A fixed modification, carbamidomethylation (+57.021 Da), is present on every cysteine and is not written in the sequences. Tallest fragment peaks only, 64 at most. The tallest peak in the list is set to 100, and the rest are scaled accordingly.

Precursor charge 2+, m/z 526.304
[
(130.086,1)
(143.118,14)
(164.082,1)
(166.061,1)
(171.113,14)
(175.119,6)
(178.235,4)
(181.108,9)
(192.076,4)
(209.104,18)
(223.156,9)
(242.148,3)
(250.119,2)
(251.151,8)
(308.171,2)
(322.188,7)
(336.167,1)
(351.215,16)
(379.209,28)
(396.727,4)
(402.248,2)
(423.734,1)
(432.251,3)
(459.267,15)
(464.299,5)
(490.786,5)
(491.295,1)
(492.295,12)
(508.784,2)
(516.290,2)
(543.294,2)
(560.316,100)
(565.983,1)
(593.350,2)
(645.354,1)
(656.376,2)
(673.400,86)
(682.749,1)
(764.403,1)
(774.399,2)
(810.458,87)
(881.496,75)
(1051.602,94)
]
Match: AVAHITGGGLR
Match confidence: near certain
PTMs: none; Elemental formula: C45H78N16O13; Calculated mass: 1050.5934 Da; Bond coverage: 9 of 10; Neutral mass: 1050.593 Da; Residues whose order the peaks leave open: none
Fragment annotation:
[
(130.086,1) ?
(143.118,14) a2
(164.082,1) ?
(166.061,1) ?
(171.113,14) b2
(175.119,6) y1
(178.235,4) ?
(181.108,9) internal-AH-CO
(192.076,4) ?
(209.104,18) internal-AH
(223.156,9) internal-HI-CO
(242.148,3) b3
(250.119,2) ?
(251.151,8) internal-HI
(308.171,2) internal-VAH
(322.188,7) internal-AHI
(336.167,1) ?
(351.215,16) a4
(379.209,28) b4
(396.727,4) y8-H2O²⁺
(402.248,2) y4
(423.734,1) ?
(432.251,3) y9-H2O²⁺
(459.267,15) y5
(464.299,5) a5
(490.786,5) y10²⁺
(491.295,1) ?
(492.295,12) b5
(508.784,2) ?
(516.290,2) ?
(543.294,2) y6-NH3
(560.316,100) y6
(565.983,1) ?
(593.350,2) ?
(645.354,1) ?
(656.376,2) y7-NH3
(673.400,86) y7
(682.749,1) ?
(764.403,1) b9
(774.399,2) ?
(810.458,87) y8
(881.496,75) y9
(1051.602,94) parent
]

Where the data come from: Organisms in this study: Spodoptera frugiperda and Trichoplusia ni. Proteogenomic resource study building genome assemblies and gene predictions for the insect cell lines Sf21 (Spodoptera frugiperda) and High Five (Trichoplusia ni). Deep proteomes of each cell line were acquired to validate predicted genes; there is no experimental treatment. The sample: strain: High Five; material: cells; extract: tryptic peptides, high pH reversed-phase prefractionated; method: MaxQuant Andromeda peak list, HCD FTMS. The protein sample was treated with trypsin for digestion. Processing: isotope clusters collapsed and converted to charge 1; other peaks left as measured.